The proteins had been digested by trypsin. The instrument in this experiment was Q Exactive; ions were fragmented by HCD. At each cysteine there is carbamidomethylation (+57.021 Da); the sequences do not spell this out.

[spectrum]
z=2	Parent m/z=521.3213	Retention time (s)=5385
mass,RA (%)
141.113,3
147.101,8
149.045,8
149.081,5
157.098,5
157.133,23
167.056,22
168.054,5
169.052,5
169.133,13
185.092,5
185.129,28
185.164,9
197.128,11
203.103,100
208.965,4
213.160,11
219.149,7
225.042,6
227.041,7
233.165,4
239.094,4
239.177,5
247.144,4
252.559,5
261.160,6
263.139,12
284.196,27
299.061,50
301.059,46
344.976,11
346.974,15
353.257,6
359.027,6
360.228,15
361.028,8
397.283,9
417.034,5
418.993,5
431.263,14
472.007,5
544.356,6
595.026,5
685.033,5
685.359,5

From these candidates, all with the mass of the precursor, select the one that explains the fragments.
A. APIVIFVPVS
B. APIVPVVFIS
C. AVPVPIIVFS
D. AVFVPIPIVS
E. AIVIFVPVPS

It is E, AIVIFVPVPS. Matched b and y ions per candidate: 0 for A, 0 for B, 0 for C, 0 for D and 5 for E.

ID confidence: 99%
Peak labels: 157.133 [a2] | 185.092 [y2-H2O] | 185.129 [b2] | 203.103 [y2] | 284.196 [b3] | 360.228 [internal VIF] | 397.283 [b4] | 544.356 [b5]